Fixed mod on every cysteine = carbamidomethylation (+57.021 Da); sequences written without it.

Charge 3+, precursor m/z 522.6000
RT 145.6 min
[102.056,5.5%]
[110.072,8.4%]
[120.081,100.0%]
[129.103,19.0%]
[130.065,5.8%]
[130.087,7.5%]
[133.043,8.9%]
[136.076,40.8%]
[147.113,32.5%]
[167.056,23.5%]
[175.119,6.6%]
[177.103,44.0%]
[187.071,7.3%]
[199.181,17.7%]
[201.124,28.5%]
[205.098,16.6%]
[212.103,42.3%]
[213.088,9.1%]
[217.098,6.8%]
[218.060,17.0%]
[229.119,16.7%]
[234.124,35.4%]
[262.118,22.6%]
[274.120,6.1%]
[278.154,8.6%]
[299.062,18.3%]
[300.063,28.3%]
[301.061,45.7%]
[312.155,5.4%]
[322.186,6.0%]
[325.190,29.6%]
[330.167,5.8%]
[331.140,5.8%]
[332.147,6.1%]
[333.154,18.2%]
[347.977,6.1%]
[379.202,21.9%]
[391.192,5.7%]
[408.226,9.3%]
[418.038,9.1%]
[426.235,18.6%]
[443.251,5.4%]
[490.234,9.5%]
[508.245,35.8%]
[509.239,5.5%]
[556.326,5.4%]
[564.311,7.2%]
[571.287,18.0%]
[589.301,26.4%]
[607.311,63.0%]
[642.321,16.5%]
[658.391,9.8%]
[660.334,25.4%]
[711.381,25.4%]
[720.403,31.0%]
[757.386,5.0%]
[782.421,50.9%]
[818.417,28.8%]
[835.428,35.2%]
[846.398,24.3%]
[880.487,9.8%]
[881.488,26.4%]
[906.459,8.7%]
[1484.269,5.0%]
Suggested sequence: PNLTYAADLVETMK (0.99)
Modified residues: none | Monoisotopic mass: 1564.7807 Da | Intensity explained: 48% | Bond coverage: 12 of 13 | Protein's organism: Homo sapiens | Neutral mass: 1564.778 Da
Peak annotations:
607.311 y5+
212.103 b2+
136.076 immonium Y
508.245 y4+
835.428 y7+
147.113 y1+
720.403 y6+
325.190 b3+
201.124 internal DL-CO
589.301 b5+
660.334 b6+
846.398 b8+
379.202 y3+
129.103 y1-H2O+
426.235 b4+
571.287 b5-H2O+
229.119 internal DL
642.321 b6-H2O+
490.234 y4-H2O+
408.226 b4-H2O+
906.459 y8+
278.154 y2+
130.087 y1-NH3+
187.071 internal AD
330.167 internal VET
102.056 immonium E
443.251 internal LVET
312.155 internal VET-H2O

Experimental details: The sample originates from Homo sapiens. Conditions of this sample: material: cell line. Peptides were fragmented with HCD.